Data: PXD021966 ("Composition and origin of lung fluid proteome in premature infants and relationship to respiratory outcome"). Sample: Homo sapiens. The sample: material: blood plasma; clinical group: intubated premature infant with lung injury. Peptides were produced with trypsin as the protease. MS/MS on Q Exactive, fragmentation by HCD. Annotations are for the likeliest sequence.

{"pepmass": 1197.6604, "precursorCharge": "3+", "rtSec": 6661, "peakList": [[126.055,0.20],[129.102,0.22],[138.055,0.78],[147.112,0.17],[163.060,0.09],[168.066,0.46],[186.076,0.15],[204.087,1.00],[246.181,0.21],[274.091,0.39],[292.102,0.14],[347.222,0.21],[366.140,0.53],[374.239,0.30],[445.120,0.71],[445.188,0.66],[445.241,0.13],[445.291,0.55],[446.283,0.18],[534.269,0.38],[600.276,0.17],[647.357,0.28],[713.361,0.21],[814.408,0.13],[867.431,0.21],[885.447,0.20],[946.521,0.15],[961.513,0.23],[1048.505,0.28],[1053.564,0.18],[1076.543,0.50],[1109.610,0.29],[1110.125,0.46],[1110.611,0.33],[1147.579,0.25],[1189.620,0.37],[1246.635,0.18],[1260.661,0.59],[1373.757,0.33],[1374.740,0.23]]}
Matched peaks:
mz,ion
147.112,y1 +K
246.181,y2 +V
374.239,y4 +GA
534.269,y5 +C[+57.0215]
647.357,y6 +L
961.513,y9 +SQV
1076.543,y10 +D
1189.620,y11 +I
1260.661,y12 +A
1373.757,y13 +I
600.276,b5
713.361,b6 +L
814.408,b7 +T
885.447,b8 +A
1048.505,b9 +Y
1147.579,b10 +V
1246.635,b11 +V
1374.740,b12 +K
946.521,b17²⁺
1109.610,b20²⁺ +VNL
129.102,y1-H2O
867.431,b8-H2O
Possible sequences:
1. [+57.0215]-APSTWLTAYVVKVFSLAVNLIAIDSQVLC[+57.0215]GAVK | 0.55